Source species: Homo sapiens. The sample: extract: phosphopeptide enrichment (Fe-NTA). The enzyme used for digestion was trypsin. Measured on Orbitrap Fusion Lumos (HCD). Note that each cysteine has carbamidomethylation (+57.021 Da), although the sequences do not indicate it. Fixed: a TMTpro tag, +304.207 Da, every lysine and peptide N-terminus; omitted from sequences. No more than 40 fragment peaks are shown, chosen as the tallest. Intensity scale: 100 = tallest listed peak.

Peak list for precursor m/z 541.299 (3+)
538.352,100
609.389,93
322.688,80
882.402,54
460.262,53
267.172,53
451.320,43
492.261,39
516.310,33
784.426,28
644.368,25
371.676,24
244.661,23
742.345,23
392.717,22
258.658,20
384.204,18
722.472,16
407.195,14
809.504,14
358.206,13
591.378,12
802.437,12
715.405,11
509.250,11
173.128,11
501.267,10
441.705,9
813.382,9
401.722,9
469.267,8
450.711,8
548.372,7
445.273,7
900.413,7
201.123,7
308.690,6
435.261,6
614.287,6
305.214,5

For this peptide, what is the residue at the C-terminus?
Lysine, i.e. K.

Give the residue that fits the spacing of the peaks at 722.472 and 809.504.
Observed 87.032, residue mass 87.032, matched to serine (S).

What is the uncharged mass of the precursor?
M = (m/z − 1.00728) × 3 = 1620.875 Da.

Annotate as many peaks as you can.
451.32 = y1, 538.35 = y2, 609.39 = y3, 722.47 = y4, 809.50 = y5, 614.29 = b3, 742.35 = b4, 813.38 = b5, 900.41 = b6, 591.38 = y3-H2O, 445.27 = b2-H3PO4, 516.31 = b3-H3PO4, 644.37 = b4-H3PO4, 715.41 = b5-H3PO4, 802.44 = b6-H3PO4, 882.40 = b6-H2O, 173.13 = int. SL-CO, 201.12 = int. SL, 305.21 = tag ion

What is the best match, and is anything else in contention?
AS(+79.97)AQASLASK (prob. 99%)

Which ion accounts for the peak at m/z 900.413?
At m/z 900.413 the ion is b6, which denotes the first 6 residues (ASAQAS), charge 1+.

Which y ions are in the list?
y1, y2, y3, y4 and y5.

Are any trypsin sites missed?
None were missed.